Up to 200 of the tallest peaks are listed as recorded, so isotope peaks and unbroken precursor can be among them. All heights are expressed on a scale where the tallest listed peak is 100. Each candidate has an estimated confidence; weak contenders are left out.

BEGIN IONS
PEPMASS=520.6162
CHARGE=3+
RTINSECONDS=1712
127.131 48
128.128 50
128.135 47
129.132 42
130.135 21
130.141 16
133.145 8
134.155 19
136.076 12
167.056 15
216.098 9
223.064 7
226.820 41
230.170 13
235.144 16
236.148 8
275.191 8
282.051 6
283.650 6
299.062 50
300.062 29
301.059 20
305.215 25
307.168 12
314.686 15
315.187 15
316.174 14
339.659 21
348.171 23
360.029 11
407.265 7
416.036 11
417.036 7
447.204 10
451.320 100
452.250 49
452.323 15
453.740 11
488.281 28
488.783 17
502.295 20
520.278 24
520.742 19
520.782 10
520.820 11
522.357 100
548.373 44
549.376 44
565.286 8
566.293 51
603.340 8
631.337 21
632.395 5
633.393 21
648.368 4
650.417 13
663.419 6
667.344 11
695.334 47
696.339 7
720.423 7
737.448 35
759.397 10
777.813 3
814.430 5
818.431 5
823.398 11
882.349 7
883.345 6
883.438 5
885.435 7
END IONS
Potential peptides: {"[TMTpro]-M[Oxidation]NEQSQAK[TMTpro]": 0.99}
Monoisotopic mass: 1558.8270 Da | Intensity explained: 55% | Measured neutral mass: 1558.827 Da
Annotated peaks: y1+ (451.320), y2+ (522.357), b2+ (566.293), reporter (128.128), b1+ (452.250), reporter (127.131), b3+ (695.334), reporter (128.135), reporter (129.132), y4+ (737.448), intact tag (305.215), reporter (130.135), b3-CH4SO+ (631.337), y3-NH3+ (633.393), b2-CH4SO+ (502.295), reporter (134.155), reporter (130.141), y1+ isotope (452.323), y3+ (650.417), b4+ (823.398), a3+ (667.344), b4-CH4SO+ (759.397), internal-QS (216.098), reporter (133.145), y4-NH3+ (720.423), b3+ isotope (696.339)

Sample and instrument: The peptides come from proteins digested with trypsin. Mass spectrometer used: Orbitrap Fusion Lumos.